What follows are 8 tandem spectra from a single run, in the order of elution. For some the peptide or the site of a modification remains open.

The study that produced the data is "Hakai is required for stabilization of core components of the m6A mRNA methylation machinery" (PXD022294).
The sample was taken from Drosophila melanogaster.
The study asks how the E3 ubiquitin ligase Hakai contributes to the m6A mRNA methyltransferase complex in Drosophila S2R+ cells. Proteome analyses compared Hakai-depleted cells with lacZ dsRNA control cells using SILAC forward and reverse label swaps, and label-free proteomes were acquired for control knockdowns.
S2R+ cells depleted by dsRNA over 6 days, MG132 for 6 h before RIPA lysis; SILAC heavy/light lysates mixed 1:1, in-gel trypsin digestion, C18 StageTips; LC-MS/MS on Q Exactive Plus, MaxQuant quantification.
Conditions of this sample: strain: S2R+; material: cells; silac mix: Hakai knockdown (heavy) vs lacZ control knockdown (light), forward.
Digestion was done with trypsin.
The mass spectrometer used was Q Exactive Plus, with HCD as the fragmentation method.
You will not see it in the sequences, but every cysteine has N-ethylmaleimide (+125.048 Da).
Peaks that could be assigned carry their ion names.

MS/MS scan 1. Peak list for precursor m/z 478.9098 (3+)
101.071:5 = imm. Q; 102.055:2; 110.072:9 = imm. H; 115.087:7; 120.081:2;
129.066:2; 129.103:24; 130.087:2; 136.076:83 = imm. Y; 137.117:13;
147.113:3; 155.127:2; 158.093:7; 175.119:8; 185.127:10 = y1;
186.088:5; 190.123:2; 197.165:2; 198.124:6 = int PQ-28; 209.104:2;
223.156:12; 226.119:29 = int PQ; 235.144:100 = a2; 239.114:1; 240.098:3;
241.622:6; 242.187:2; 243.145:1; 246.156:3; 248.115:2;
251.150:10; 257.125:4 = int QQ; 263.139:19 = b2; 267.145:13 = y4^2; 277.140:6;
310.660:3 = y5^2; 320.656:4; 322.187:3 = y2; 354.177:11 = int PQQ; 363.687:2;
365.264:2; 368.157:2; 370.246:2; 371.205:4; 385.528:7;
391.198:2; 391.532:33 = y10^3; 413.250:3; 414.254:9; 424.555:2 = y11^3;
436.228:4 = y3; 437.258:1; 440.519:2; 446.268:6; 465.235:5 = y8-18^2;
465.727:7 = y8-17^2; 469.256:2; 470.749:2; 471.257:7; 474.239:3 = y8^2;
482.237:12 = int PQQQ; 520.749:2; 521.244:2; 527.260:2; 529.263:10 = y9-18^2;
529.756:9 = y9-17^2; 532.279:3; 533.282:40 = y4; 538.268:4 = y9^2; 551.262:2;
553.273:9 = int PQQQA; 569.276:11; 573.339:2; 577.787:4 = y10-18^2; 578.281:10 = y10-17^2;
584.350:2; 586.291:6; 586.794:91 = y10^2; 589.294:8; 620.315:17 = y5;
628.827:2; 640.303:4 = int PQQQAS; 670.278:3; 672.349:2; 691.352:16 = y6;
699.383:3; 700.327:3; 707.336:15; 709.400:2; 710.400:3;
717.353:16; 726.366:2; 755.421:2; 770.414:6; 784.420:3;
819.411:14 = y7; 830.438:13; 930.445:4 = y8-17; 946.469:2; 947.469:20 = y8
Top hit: YVPQQQASPNHR[Label:13C(6)15N(4)], 0.99
Modifications: a heavy SILAC label on R12
Explained intensity: 67%
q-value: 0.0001
Measured neutral mass: 1433.708 Da
Stretches of unproven order: none

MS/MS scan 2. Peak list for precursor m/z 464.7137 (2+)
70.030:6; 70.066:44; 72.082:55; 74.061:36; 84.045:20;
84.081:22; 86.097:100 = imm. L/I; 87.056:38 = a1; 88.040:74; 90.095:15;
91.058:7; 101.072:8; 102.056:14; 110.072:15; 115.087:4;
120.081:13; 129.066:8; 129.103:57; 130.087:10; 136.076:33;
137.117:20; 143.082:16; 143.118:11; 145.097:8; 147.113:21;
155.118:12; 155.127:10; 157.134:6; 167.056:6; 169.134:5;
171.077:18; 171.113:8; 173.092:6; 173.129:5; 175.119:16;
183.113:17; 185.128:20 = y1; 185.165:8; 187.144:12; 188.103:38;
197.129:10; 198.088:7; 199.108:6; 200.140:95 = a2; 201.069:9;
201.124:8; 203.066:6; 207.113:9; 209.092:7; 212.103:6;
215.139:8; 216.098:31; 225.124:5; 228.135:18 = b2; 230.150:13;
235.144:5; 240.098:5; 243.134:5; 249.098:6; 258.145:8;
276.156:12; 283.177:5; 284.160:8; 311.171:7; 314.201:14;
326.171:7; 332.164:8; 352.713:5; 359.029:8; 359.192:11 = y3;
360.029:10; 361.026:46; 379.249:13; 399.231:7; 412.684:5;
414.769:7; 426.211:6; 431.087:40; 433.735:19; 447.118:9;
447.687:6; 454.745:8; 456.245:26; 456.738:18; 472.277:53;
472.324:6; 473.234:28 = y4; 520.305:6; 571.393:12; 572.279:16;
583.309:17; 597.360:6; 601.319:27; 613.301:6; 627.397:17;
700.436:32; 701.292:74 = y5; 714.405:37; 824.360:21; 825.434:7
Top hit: NLCNSSR[Label:13C(6)15N(4)], 0.50
Measured neutral mass: 927.413 Da

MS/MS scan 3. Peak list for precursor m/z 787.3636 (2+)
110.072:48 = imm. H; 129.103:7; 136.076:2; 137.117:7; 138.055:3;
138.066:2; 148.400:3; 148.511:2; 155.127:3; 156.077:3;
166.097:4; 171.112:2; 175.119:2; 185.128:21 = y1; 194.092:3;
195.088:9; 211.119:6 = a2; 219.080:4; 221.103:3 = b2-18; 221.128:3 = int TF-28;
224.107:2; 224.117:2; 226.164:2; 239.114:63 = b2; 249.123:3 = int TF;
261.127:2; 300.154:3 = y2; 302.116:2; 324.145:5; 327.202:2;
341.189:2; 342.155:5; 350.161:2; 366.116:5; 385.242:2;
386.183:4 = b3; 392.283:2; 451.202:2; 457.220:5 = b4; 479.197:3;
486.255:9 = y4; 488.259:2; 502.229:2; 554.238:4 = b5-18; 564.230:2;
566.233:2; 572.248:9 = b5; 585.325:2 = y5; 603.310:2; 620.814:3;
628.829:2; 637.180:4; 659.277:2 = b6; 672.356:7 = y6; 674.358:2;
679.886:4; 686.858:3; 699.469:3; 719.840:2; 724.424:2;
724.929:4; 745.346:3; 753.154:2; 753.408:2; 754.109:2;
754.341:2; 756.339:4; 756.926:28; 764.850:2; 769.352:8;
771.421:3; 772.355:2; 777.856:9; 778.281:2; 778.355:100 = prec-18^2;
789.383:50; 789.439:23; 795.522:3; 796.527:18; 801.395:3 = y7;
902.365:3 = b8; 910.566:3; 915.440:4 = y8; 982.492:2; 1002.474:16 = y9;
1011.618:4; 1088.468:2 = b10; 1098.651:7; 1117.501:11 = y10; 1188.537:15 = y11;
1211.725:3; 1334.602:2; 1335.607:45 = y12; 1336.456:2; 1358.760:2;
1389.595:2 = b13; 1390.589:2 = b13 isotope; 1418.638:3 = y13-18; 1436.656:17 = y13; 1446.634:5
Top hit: HTFADSNESVSVDR[Label:13C(6)15N(4)], 0.99
Modifications: a heavy SILAC label on R14
Explained intensity: 56%
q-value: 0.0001
Measured neutral mass: 1572.713 Da
Stretches of unproven order: S11-V12

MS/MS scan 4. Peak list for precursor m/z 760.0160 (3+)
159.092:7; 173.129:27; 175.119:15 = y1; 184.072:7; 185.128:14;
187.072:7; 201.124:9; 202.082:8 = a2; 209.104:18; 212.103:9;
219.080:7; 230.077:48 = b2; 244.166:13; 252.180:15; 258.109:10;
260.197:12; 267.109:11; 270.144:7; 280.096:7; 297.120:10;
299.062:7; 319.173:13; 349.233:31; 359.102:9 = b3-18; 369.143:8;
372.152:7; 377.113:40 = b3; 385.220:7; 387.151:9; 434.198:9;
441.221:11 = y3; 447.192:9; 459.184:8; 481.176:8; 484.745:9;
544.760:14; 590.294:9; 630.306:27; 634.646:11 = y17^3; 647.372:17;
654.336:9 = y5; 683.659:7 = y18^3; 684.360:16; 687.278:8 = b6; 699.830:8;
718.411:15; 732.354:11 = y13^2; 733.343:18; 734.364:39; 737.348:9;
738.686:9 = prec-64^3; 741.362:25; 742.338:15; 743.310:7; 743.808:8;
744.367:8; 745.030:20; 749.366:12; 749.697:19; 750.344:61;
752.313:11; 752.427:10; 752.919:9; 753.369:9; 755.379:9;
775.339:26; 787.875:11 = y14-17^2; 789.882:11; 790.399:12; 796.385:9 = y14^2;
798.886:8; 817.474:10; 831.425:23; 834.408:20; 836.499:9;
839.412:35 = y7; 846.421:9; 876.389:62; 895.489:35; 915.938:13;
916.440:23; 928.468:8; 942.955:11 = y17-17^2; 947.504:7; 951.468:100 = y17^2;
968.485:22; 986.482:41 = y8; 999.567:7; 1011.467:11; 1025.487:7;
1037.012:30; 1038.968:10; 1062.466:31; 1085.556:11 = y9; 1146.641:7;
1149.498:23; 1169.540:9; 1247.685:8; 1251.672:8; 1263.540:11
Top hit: NN[Deamidated]M[Oxidation]PNVQSSGFVFGQNVHER, 0.55; else N[Deamidated]NM[Oxidation]PNVQSSGFVFGQNVHER, 0.40
Localization is not certain.
Measured neutral mass: 2277.026 Da

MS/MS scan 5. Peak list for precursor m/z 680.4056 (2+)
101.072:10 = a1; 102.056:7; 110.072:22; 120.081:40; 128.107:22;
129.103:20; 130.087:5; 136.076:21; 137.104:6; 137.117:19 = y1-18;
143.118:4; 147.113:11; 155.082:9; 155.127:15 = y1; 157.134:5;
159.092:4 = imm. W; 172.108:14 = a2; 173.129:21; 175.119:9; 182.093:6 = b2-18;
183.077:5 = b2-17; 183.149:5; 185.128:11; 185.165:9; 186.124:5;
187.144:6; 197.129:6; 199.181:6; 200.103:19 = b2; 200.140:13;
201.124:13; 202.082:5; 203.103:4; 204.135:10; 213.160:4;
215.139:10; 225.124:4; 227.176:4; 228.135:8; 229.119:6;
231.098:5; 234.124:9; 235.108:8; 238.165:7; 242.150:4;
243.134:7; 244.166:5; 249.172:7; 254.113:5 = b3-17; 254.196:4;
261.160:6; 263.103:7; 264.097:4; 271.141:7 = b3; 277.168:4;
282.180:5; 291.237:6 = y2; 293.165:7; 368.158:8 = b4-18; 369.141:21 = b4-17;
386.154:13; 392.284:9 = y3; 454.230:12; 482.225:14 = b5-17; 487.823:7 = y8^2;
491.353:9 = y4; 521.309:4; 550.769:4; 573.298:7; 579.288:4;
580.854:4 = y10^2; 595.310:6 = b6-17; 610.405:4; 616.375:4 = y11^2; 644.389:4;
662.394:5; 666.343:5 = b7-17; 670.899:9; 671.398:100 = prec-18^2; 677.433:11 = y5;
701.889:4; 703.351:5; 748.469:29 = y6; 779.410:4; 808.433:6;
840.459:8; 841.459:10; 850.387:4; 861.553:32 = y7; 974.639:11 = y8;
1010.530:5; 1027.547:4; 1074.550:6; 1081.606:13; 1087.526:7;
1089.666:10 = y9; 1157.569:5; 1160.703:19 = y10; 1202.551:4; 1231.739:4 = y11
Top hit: QAADIIAWVTK[Label:13C(6)15N(2)]K[Label:13C(6)15N(2)], 0.99
Modifications: a heavy SILAC label on K11 and a heavy SILAC label on K12
Explained intensity: 42%
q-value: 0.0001
Measured neutral mass: 1358.797 Da
Stretches of unproven order: none

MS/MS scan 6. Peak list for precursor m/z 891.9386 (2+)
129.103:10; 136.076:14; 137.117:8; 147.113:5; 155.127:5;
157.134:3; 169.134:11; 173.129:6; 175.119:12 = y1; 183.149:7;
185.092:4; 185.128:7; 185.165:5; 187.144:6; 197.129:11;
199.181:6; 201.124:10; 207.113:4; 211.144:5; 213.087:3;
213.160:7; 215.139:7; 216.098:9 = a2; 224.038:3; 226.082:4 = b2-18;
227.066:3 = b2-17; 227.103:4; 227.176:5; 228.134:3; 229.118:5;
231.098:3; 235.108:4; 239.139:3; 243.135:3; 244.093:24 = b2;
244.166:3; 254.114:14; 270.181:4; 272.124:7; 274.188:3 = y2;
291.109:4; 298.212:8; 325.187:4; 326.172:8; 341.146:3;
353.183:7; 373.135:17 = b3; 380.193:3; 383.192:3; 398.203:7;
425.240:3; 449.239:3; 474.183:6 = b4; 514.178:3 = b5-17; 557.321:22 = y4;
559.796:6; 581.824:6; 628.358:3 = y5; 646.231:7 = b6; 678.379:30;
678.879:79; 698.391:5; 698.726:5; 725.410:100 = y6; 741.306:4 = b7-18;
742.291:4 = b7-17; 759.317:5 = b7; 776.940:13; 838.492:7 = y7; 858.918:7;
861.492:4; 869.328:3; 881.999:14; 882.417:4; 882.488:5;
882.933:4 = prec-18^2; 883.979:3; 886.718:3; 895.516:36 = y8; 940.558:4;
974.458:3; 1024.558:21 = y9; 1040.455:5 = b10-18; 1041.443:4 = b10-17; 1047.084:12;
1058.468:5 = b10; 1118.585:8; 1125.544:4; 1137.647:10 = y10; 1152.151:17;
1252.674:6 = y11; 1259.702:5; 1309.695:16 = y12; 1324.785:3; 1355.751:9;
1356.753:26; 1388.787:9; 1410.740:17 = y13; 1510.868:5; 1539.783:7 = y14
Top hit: NQ[Deamidated]ETGDLEGLPAPWVR, 0.75; else N[Deamidated]QETGDLEGLPAPWVR, 0.25
Localization is not certain.
Measured neutral mass: 1781.863 Da

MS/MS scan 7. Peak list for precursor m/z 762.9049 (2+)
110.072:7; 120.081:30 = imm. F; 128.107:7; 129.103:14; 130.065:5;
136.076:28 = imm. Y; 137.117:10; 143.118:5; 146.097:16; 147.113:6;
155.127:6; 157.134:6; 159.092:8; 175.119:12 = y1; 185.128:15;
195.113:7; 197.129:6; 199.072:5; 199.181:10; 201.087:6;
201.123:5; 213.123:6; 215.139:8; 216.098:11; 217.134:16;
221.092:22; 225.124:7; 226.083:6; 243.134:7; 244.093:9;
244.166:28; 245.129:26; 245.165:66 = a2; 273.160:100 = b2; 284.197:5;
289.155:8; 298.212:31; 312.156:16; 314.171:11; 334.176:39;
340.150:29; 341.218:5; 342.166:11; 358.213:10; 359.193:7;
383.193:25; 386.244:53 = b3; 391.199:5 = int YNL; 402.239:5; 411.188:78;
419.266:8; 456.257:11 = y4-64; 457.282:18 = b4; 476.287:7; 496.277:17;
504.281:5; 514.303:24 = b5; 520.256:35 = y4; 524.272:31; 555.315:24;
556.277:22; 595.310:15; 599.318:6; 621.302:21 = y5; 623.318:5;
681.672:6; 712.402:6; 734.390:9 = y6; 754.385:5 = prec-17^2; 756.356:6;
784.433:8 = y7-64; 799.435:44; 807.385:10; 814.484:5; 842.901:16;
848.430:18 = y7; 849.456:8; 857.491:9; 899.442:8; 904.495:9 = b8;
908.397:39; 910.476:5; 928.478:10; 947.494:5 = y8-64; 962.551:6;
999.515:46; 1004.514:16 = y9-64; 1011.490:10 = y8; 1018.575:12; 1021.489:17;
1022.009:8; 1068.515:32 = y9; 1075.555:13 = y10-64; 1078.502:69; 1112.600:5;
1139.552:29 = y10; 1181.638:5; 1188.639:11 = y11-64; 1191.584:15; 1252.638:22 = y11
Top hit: [Delta:H(2)C(2)]-VFLAGYNLTPTM[Oxidation]R, 0.85
Modifications: an acetaldehyde adduct on the N-terminus and oxidation on M12
Explained intensity: 36%
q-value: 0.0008
Measured neutral mass: 1523.795 Da
Stretches of unproven order: V1-F2, P10-M12

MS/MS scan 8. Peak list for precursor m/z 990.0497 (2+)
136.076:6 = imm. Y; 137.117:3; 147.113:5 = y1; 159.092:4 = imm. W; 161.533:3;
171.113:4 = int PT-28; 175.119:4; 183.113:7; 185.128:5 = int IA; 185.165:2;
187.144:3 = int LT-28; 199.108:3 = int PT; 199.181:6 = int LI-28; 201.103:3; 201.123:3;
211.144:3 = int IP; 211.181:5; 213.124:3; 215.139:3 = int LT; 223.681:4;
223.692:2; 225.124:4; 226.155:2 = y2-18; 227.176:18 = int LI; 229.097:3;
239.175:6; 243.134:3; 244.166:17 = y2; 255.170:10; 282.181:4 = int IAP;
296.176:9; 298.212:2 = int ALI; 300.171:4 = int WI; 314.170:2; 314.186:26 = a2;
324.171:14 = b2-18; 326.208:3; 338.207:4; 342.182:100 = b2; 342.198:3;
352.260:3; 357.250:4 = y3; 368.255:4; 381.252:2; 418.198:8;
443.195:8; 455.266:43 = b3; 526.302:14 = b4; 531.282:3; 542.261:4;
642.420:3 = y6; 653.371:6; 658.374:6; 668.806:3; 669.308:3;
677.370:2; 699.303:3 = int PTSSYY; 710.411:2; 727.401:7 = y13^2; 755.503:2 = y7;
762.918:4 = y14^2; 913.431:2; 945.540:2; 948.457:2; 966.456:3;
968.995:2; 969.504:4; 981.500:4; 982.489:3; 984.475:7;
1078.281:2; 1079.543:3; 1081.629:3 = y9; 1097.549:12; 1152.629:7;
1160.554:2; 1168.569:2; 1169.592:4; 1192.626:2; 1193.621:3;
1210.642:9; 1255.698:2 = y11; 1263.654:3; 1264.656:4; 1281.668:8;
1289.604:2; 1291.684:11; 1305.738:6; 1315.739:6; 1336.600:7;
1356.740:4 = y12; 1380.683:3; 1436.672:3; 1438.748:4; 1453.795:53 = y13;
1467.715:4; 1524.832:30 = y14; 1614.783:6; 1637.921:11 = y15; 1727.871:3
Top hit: [Acetyl]-IWIAPTSSYYLTALIPK, 0.90
Modifications: acetylation on the N-terminus
Explained intensity: 58%
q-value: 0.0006
Measured neutral mass: 1978.085 Da
Stretches of unproven order: I1-W2, T12-L14